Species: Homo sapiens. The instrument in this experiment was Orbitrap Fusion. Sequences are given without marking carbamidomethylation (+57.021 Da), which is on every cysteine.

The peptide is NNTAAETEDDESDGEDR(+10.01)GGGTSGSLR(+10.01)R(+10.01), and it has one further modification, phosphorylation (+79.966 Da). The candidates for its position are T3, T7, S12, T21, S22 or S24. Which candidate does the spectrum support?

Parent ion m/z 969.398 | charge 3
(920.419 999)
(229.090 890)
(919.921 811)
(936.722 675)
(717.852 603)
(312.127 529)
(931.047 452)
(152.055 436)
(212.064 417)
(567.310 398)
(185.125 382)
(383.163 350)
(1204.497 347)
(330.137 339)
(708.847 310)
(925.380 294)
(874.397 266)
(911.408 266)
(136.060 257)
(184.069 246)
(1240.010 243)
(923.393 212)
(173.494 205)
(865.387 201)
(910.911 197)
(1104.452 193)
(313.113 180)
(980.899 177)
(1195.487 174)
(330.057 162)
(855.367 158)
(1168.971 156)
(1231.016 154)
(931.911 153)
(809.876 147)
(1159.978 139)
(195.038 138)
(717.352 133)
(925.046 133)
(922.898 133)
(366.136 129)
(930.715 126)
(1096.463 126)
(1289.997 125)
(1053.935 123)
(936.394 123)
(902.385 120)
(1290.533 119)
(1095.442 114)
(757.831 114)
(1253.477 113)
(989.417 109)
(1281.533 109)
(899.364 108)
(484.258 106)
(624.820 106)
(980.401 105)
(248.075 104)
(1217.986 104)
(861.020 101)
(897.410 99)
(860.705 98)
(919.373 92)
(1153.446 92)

Judged by y17++ at 923.393 and y18++ at 980.899, the fit is to S12 and not to T7. The ions b3+ at 330.137, y17++ at 923.393 and y18++ at 980.899 fit S12 and not T3. Modification at S12 explains y10++ at 484.258, y11++ at 567.310 and y14++ at 717.852; modification at T21 does not. With the modification at S12, the peptide reads NNTAAETEDDES(+79.97)DGEDR(+10.01)GGGTSGSLR(+10.01)R(+10.01).

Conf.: highly likely, 90%
Fragment ions:
229.09: b2+
936.72: prec-H3PO4+++
717.85: y14++
312.13: b3-H2O+
212.06: b2-NH3+
567.31: y11++
185.13: y1+
383.16: b4-H2O+
1204.50: y23-H3PO4++
330.14: b3+
708.85: y14-H2O++
874.40: y17-H3PO4++
1240.01: y24-H3PO4++
923.39: y17++
1104.45: y21-H3PO4++
313.11: b3-NH3+
980.90: y18++
1168.97: y22-H3PO4++
931.91: y18-H3PO4++
809.88: y16-H3PO4++
1053.94: y20-H3PO4++
1290.53: y25-H3PO4++
1253.48: y23++
989.42: y19-H3PO4++
484.26: y10++
624.82: y12++
1217.99: y22++
1153.45: y21++